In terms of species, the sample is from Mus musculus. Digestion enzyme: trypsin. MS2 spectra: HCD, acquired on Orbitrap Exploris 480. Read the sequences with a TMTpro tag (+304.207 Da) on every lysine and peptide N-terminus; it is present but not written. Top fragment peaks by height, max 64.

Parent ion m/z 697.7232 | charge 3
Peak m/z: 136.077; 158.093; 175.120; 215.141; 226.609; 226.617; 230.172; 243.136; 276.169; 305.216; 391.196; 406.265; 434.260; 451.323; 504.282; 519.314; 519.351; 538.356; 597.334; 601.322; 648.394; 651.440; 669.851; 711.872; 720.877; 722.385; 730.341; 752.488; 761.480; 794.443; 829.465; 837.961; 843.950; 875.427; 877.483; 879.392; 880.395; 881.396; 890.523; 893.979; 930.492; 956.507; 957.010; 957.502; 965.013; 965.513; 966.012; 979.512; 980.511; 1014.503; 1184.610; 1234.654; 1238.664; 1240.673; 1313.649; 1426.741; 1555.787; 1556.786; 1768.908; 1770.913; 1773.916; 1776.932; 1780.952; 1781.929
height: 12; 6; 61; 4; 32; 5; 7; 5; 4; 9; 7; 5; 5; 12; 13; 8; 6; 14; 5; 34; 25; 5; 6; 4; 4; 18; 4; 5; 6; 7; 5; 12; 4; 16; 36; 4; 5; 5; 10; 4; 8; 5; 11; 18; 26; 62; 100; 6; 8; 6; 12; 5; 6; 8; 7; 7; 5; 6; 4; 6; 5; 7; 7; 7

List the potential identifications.
TIEIEGLRGANESLER (prob. 99%)

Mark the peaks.
158.093 [y1-NH3+]; 175.120 [y1+]; 305.216 [whole tag]; 406.265 [b1+]; 504.282 [y4+]; 519.351 [b2+]; 601.322 [y11++]; 648.394 [b3+]; 722.385 [y13++]; 730.341 [y6-NH3+]; 761.480 [b4+]; 794.443 [b12++]; 837.961 [b13++]; 875.427 [y8+]; 890.523 [b5+]; 1014.503 [y9-NH3+]; 1184.610 [y11-NH3+]; 1313.649 [y12-NH3+]; 1426.741 [y13-NH3+]; 1555.787 [y14-NH3+]; 1556.786 [y14-NH3+ iso1]

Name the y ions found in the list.
y1, y4, y8, y11 and y13.

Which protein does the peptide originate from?
Alpha-internexin (Ina, P46660), residues 323 to 338.

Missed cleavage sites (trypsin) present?
1 (after R8).